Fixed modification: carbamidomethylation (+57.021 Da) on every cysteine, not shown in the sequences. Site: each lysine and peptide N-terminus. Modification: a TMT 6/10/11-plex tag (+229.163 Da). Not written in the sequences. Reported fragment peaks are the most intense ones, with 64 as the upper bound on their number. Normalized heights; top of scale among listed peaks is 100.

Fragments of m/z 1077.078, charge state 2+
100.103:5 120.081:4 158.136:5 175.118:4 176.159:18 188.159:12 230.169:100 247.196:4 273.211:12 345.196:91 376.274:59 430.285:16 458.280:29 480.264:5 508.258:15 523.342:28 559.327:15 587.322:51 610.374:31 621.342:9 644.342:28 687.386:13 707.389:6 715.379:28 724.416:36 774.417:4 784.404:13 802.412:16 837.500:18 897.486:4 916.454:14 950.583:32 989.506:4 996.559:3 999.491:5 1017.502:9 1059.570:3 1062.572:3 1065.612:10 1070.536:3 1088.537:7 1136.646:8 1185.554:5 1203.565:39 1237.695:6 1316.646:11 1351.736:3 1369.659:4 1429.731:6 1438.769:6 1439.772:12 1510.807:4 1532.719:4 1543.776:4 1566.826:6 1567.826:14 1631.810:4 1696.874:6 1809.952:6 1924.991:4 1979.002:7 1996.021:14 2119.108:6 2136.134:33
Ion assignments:
120.081  F immonium
230.169  tag ion
345.196  b1
376.274  y1
430.285  a2
458.280  b2
523.342  y2
559.327  a3
587.322  b3
610.374  y3
644.342  b4
687.386  a5
707.389  y4-NH3
715.379  b5
724.416  y4
774.417  a6
784.404  b6-H2O
802.412  b6
837.500  y5
916.454  b7
950.583  y6
989.506  a8
999.491  b8-H2O
1017.502  b8
1065.612  y7
1070.536  b9-H2O
1088.537  b9
1136.646  y8
1185.554  b10-H2O
1203.565  b10
1237.695  y9
1316.646  b11
1351.736  y10
1429.731  b12
1438.769  y11
1543.776  b13
1566.826  y13
Likeliest peptide: DLEGASNTADLLNSFK, confident, 99%
PTMs: only the fixed ones | Chemical formula: C88[13C]8H155N21[15N]2O32 | Theoretical neutral mass: 2152.1418 Da | Matched intensity: 77% | Cleavages seen: 15 of 15 | Residues the ladder does not order: none

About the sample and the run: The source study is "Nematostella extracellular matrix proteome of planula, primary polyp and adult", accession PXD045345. The sample was obtained from Nematostella vectensis. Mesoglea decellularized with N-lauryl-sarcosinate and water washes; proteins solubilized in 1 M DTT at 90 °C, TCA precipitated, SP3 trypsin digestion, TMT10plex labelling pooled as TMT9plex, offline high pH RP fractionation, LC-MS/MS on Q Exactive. Conditions of this sample: material: decellularized mesoglea (extracellular matrix). The digest was prepared with trypsin. Measured on Q Exactive.